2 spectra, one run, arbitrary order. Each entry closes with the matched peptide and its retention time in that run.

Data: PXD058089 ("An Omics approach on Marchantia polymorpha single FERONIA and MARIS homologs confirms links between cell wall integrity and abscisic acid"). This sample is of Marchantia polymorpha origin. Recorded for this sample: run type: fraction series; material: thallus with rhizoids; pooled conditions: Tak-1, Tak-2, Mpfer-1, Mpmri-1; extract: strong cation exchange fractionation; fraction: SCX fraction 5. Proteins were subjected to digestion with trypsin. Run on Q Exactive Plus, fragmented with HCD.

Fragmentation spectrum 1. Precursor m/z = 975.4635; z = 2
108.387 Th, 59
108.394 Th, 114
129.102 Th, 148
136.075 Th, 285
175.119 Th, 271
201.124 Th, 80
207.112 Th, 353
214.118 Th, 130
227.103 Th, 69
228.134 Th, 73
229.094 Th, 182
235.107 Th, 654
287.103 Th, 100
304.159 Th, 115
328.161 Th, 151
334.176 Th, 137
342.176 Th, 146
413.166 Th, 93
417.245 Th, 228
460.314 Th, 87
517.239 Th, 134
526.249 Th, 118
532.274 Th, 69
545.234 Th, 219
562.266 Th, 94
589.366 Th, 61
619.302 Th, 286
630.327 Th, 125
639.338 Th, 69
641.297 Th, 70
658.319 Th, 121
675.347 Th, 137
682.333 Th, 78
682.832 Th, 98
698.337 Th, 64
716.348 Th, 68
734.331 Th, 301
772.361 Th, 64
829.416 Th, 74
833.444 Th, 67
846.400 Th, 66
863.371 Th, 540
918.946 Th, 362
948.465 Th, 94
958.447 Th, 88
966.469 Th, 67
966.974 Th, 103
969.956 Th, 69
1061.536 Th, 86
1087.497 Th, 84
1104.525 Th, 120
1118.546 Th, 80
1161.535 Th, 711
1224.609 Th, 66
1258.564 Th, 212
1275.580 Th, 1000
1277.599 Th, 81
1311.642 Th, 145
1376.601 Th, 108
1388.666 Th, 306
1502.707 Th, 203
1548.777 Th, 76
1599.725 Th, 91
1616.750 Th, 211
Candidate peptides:
#1 AYVNNLNGQIEN[Deamidated]SDLER - near certain, 99%
Peaks accounted for: 175.119 -> y1, 304.159 -> y2, 417.245 -> y3, 532.274 -> y4, 619.302 -> y5, 734.331 -> y6, 863.371 -> y7, 1104.525 -> y9, 1161.535 -> y10, 1275.580 -> y11, 1388.666 -> y12, 1502.707 -> y13, 1616.750 -> y14, 235.107 -> b2, 334.176 -> b3, 562.266 -> b5, 675.347 -> b6, 846.400 -> b8, 958.447 -> y8-H2O, 1087.497 -> y9-NH3, 1258.564 -> y11-NH3, 1599.725 -> y14-NH3, 545.234 -> b5-NH3, 658.319 -> b6-NH3, 772.361 -> b7-NH3, 207.112 -> a2, 966.469 -> precursor-H2O^2, 214.118 -> VN internal, 228.134 -> NL internal, 229.094 -> NN internal, 328.161 -> VNN internal, 342.176 -> NNL internal, 136.075 -> imm Y, 966.974 -> precursor-H2O^2 isotope
Recorded at 69.9 min

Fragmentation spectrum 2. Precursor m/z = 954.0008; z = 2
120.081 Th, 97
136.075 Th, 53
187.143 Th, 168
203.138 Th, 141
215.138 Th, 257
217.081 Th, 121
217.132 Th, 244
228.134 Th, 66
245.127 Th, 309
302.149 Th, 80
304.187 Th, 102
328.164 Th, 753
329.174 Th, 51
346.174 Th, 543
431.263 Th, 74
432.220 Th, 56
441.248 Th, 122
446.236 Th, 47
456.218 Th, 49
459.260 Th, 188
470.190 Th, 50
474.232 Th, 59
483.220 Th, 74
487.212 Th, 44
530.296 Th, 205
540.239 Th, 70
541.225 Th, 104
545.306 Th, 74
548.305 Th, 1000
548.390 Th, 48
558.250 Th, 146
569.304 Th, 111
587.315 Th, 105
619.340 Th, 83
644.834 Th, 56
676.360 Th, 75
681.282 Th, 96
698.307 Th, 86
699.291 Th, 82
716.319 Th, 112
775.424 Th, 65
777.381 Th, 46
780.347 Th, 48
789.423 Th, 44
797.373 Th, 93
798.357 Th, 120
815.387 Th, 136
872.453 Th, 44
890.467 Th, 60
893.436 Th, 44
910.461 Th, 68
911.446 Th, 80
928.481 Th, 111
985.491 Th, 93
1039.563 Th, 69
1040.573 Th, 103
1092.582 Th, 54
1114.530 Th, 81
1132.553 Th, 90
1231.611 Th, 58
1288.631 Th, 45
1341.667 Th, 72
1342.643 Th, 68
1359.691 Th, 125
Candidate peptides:
#1 SEVGNASAVLGFVGAPFTLA - near certain, 99%
Peaks accounted for: 203.138 -> y2, 304.187 -> y3, 548.305 -> y5, 619.340 -> y6, 676.360 -> y7, 775.424 -> y8, 217.081 -> b2, 487.212 -> b5, 558.250 -> b6, 716.319 -> b8, 815.387 -> b9, 928.481 -> b10, 985.491 -> b11, 1132.553 -> b12, 1231.611 -> b13, 1288.631 -> b14, 1359.691 -> b15, 530.296 -> y5-H2O, 470.190 -> b5-NH3, 540.239 -> b6-H2O, 541.225 -> b6-NH3, 698.307 -> b8-H2O, 699.291 -> b8-NH3, 797.373 -> b9-H2O, 798.357 -> b9-NH3, 910.461 -> b10-H2O, 911.446 -> b10-NH3, 1341.667 -> b15-H2O, 1342.643 -> b15-NH3, 187.143 -> TL-CO internal, 215.138 -> TL internal, 217.132 -> PF-CO internal, 228.134 -> VGA internal, 245.127 -> PF internal, 328.164 -> PFT-H2O internal, 346.174 -> PFT internal, 459.260 -> PFTL internal, 120.081 -> imm F
Recorded at 99.5 min